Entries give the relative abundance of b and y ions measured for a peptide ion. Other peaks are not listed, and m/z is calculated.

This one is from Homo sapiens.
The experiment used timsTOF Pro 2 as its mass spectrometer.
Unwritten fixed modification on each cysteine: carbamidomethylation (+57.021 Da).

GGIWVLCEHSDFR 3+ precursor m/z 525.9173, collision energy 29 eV
524.2463/48 y4
532.2349/78 y8²⁺
581.7691/93 y9²⁺
661.3052/67 y5
790.3478/100 y6
950.3785/18 y7
1063.4625/97 y8

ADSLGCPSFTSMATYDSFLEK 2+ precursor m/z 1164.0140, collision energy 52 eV
387.1874/100 b4
444.2089/100 b5
604.2396/73 b6
623.3399/56 y5
738.3668/50 y6
788.3243/64 b8
901.4302/89 y7
935.3928/37 b9
1002.4778/30 y8
1036.4404/72 b10
1073.5150/47 y9
1291.5875/45 y11
1392.6351/34 y12
1539.7036/67 y13

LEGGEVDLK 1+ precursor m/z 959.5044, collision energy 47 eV
474.2922/46 y4
660.3563/47 y6
700.3148/90 b7
717.3777/100 y7
813.3989/75 b8

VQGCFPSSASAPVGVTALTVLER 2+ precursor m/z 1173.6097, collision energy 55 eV
417.2456/78 y3
592.2548/70 b5
617.3617/100 y5
689.3076/65 b6
730.4457/17 y6
801.4829/76 y7
902.5306/86 y8
934.4088/64 b9
1092.4779/53 b11
1254.7416/8 y12

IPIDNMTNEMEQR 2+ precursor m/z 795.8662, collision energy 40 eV
324.2282/50 b3
432.2201/35 y3
439.2551/40 b4
553.2980/100 b5
563.2606/97 y4
684.3385/26 b6
692.3032/61 y5
806.3461/63 y6
907.3938/48 y7
1038.4343/55 y8
1152.4772/10 y9
1267.5042/39 y10
1288.5548/41 b11
1380.5883/34 y11
1416.6134/25 b12

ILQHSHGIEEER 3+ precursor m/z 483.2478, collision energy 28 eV
227.1754/21 b2
304.1616/21 y2
387.2063/33 b7²⁺
433.2041/28 y3
435.2092/40 y7²⁺
478.7253/22 y8²⁺
492.2929/17 b4
547.2547/49 y9²⁺
562.2467/42 y4
611.2840/25 y10²⁺
667.8260/56 y11²⁺
675.3308/16 y5
716.3839/20 b6
732.3522/100 y6
773.4053/10 b7
869.4112/21 y7
956.4432/35 y8
1093.5021/16 y9

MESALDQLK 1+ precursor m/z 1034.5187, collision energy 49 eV
419.1595/80 b4
503.2824/100 y4
616.3665/68 y5
647.2705/46 b6
774.4356/62 y7
775.3291/59 b7

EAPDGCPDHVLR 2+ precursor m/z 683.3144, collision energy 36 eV
387.2714/57 y3
524.3303/51 y4
736.4100/100 y6
842.2985/46 b8
896.4407/29 y7
953.4622/53 y8
1068.4891/43 y9
1165.5419/86 y10

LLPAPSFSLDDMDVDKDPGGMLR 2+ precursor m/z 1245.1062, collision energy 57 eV
324.2282/31 b3
630.3392/100 y6
726.4185/43 b7
745.3661/37 y7
988.4880/32 y9
1087.5564/24 y10
1156.5885/27 b11
1616.7512/14 b15

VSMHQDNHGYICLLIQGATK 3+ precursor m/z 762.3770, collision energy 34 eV
248.1605/46 y2
376.2191/42 y4
455.2071/66 b4
475.2009/100 b8²⁺
502.2839/64 y9²⁺
503.7116/54 b9²⁺
504.2776/88 y5
558.8259/82 y10²⁺
583.2657/35 b5
585.2433/66 b10²⁺
617.3617/27 y6
641.7853/87 b11²⁺
698.2927/40 b6
721.8007/65 b12²⁺
730.4457/56 y7
778.3427/56 b13²⁺
794.4193/22 y14²⁺
812.3356/30 b7
834.8847/40 b14²⁺
843.5298/50 y8
891.4267/55 b15²⁺
915.9620/37 y16²⁺
984.4915/70 y17²⁺
1003.5605/62 y9
1006.4160/31 b9
1019.4853/29 b18²⁺
1050.0117/28 y18²⁺
1070.0092/49 b19²⁺
1093.5277/43 y19²⁺
1116.6445/39 y10
1279.7079/41 y11
1282.5634/58 b11
1336.7294/38 y12

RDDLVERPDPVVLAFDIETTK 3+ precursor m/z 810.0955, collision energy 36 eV
548.7727/100 b9²⁺
568.8135/51 y10²⁺
591.3348/37 y5
597.2991/54 b10²⁺
599.3148/18 b5
728.3574/29 b6
788.4281/34 b14²⁺
919.4758/64 b16²⁺
924.4673/25 y8
1021.5621/32 y18²⁺
1037.5514/20 y9
1040.5391/39 b18²⁺
1096.5382/35 b9
1141.5868/51 b20²⁺
1332.7410/41 y12

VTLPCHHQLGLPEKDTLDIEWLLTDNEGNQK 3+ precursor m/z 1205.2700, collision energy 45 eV
689.3213/38 y6
708.3497/57 b6
804.3483/49 y7
805.9272/25 b14²⁺
845.4087/65 b7
1018.4800/100 y9
1131.5641/13 y10
1321.1714/32 y23²⁺